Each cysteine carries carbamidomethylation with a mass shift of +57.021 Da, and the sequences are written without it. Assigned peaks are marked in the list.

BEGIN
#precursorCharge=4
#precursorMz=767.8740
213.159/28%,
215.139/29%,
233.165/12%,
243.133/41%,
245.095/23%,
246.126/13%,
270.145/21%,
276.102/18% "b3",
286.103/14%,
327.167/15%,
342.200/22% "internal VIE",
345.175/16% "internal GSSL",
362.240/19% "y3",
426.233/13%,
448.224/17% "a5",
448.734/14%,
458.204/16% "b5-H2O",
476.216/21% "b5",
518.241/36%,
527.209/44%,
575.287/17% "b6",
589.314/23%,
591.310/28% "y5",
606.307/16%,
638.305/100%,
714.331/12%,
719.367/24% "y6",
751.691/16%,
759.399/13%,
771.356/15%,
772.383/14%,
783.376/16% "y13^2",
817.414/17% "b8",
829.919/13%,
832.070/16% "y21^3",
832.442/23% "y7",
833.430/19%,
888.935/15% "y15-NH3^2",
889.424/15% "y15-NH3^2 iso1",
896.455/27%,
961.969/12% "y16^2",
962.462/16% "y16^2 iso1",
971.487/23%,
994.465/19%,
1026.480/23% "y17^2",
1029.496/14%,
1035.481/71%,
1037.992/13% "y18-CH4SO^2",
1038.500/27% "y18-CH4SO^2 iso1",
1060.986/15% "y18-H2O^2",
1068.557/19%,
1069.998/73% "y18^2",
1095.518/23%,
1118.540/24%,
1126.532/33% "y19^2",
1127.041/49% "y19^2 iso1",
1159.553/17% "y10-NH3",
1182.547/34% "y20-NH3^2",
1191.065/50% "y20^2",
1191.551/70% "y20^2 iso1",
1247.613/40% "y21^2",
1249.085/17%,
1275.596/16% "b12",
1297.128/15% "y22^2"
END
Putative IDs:
1. MGSSLVIEISEEEVNKM[Oxidation]ESQLQNDSKK	confident
Mods: oxidation on M17
Chemical formula: C126H214N34O50S2
Calculated mass: 3067.4689 Da
Mass error: -0.7 ppm
Share of listed intensity explained: 51%
From protein: Structural maintenance of chromosomes protein 4 (SMC4, Q9NTJ3)
Location: 763-789
Taxon: Homo sapiens
Precursor neutral mass: 3067.467 Da

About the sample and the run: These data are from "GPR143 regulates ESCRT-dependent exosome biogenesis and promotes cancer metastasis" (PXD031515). The biological source of the sample is Homo sapiens. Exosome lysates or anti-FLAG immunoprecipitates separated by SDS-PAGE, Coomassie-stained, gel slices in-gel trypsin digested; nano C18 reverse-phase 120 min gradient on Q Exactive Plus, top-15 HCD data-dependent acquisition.